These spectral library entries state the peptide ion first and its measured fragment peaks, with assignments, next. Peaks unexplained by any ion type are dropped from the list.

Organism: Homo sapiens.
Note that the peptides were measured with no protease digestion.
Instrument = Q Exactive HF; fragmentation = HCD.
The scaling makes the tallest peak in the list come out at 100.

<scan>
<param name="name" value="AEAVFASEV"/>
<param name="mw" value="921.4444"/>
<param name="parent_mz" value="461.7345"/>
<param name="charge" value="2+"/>
<mz_array>72.082 84.046 102.056 118.088 120.082 141.067 143.119 159.078 171.114 173.094 189.089 191.119 199.073 201.089 217.084 219.115 229.120 247.131 247.146 272.126 288.137 300.157 306.147 316.152 318.184 343.201 371.195 389.221 518.265</mz_array>
<intensity_array>100.0 19.3 69.0 98.0 32.4 8.0 10.6 9.4 7.3 39.3 12.6 4.4 15.2 58.4 37.6 12.9 42.7 4.4 5.7 54.1 7.7 4.1 5.1 4.6 15.8 13.7 12.8 5.1 6.7</intensity_array>
<ion>"V immonium" "E-18 immonium" "E immonium" "y1" "F immonium" "int(AS-18)" "int(AV-28)" "int(AS)" "int(AV)" "a2" "int(SE-28)" "int(FA-28)" "int(SE-18)" "b2" "int(SE)" "int(FA)" "y2-18" "y2" "int(VF)" "b3" "int(FAS-18)" "int(EAV)" "int(FAS)" "y3-18" "int(AVF)" "a4" "b4" "int(AVFA)" "b5"</ion>
</scan>
ID confidence: 0.99

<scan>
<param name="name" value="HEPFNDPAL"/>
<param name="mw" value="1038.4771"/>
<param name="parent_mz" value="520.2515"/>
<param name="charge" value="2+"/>
<mz_array>86.098 87.057 88.041 110.073 120.082 132.103 141.103 169.099 203.141 230.079 239.116 245.131 249.100 256.120 267.111 300.194 313.142 346.154 359.175 362.143 370.657 419.183 474.202 511.234 625.278 642.296 723.279 740.306 908.394</mz_array>
<intensity_array>100.0 8.0 13.8 20.7 31.8 56.8 16.9 33.8 10.7 8.1 10.5 6.0 12.6 9.2 61.1 32.4 9.2 6.1 7.9 7.9 26.5 16.7 51.1 17.6 18.4 6.0 7.1 90.5 9.5</intensity_array>
<ion>"L/I immonium" "N immonium" "D immonium" "H immonium" "F immonium" "y1" "int(PA-28)" "int(PA)" "y2" "int(ND)" "a2" "int(PF)" "b2-18" "b4^2" "b2" "y3" "b5^2" "b3-18" "int(PFN)" "b6-17^2" "b6^2" "b7^2" "int(PFND)" "b4" "b5" "int(PFNDPA)" "b6-17" "b6" "b8"</ion>
</scan>
ID confidence: 0.99